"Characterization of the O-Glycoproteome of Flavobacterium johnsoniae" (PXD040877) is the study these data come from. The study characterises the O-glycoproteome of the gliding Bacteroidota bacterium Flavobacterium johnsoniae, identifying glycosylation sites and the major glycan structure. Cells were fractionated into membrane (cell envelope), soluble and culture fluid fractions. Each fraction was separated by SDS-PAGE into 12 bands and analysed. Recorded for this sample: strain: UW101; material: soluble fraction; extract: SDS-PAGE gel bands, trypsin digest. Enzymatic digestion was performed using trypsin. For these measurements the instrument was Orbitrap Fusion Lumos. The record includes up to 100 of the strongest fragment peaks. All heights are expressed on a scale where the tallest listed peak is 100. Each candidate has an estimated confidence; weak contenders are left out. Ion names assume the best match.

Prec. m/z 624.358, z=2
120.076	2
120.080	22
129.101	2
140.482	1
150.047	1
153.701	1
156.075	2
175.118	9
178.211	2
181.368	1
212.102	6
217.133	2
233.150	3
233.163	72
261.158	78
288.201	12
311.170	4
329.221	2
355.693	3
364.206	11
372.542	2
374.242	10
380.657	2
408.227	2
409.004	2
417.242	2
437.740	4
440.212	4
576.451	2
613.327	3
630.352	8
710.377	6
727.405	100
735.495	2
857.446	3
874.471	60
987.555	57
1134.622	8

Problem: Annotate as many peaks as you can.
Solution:
ion	m/z
y1 +R	175.118
y2 +L	288.201
y3 +E	417.242
y5 +NV	630.352
y6 +P	727.405
y6++	364.206
y7 +F	874.471
y7++	437.740
y8 +I	987.555
y9 +F	1134.622
b2 +IF	261.158
b3 +I	374.242
y5-NH3	613.327
y6-NH3	710.377
y6-NH3++	355.693
y7-NH3	857.446
a2	233.163
internal-PN	212.102
internal-PNV	311.170
internal-FIF	408.227
internal-PNVE	440.212
imm. F	120.080

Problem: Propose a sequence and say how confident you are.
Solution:
#1 IFIFPNVELR (firm, 99%)

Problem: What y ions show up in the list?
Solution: y1, y2, y3, y5, y6, y7, y8 and y9.